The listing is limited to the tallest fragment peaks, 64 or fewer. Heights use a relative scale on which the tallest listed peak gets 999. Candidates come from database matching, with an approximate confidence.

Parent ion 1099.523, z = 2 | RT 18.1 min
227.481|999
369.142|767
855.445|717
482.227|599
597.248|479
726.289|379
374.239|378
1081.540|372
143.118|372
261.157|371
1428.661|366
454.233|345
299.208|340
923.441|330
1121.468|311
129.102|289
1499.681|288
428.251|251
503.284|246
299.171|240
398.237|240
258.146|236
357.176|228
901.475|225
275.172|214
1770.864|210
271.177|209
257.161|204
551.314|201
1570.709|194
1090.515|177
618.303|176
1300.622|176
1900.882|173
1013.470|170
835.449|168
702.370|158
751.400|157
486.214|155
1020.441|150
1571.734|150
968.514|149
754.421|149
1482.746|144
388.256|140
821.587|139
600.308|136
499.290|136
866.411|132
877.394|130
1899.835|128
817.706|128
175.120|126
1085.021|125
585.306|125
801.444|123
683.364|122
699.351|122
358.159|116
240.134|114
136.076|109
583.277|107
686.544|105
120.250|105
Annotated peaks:
- y2, 275.17
- y3, 388.26
- y4, 551.31
- y6, 751.40
- y7, 866.41
- y8, 923.44
- y11, 1300.62
- y13, 1428.66
- y14, 1499.68
- y15, 1570.71
- y18, 1899.84
- b2, 299.21
- b3, 428.25
- b4, 499.29
- b10, 1013.47
- y1-H2O, 129.10
- y2-H2O, 257.16
- y2-NH3, 258.15
- y17-NH3^2, 877.39
- a1, 143.12
- precursor-H2O^2, 1090.52
- imm Y, 136.08
Best hit: [Carbamidomethyl]-LKEAEAAGADYVGDAEYIQK (0.35)

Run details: Enzymatic digestion was performed using trypsin. The measurements used Q Exactive HF as the mass spectrometer and HCD for fragmentation.